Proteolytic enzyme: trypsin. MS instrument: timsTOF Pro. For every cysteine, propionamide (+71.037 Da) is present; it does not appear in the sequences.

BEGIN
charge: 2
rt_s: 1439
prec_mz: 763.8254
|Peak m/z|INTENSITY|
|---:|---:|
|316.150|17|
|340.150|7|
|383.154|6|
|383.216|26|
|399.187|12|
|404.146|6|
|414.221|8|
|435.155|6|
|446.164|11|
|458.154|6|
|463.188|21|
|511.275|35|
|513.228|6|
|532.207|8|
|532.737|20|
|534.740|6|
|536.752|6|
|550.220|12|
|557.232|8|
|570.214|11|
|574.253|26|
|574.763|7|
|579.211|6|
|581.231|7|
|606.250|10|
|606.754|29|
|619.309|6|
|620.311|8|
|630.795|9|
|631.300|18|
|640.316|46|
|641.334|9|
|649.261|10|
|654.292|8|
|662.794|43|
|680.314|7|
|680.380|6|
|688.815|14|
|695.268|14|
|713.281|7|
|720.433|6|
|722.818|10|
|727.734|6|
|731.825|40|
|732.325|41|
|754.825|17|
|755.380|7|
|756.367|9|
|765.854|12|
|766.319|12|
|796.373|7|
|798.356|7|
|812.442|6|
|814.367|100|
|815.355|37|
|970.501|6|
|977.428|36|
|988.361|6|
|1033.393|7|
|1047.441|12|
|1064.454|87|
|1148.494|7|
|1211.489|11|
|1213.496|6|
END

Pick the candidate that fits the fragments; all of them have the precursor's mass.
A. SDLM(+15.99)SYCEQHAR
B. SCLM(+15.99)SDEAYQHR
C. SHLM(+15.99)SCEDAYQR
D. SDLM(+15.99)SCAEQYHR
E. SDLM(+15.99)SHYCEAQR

Choice A (SDLM(+15.99)SYCEQHAR).

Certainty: firm
Interpreted peaks:
| m/z | ion |
|---|---|
| 316.150 | b3 |
| 383.216 | y3 |
| 399.187 | b4-CH4SO |
| 463.188 | b4 |
| 511.275 | y4 |
| 532.207 | b5-H2O |
| 532.737 | y8 2+ |
| 550.220 | b5 |
| 574.253 | y9-CH4SO 2+ |
| 606.250 | y9 2+ |
| 630.795 | y10-CH4SO 2+ |
| 640.316 | y5 |
| 662.794 | y10 2+ |
| 695.268 | b6-H2O |
| 713.281 | b6 |
| 731.825 | precursor-CH4SO 2+ |
| 732.325 | precursor-CH4SO 2+ M+1 |
| 754.825 | precursor-H2O 2+ |
| 814.367 | y6 |
| 977.428 | y7 |
| 1047.441 | y8-NH3 |
| 1064.454 | y8 |
| 1211.489 | y9 |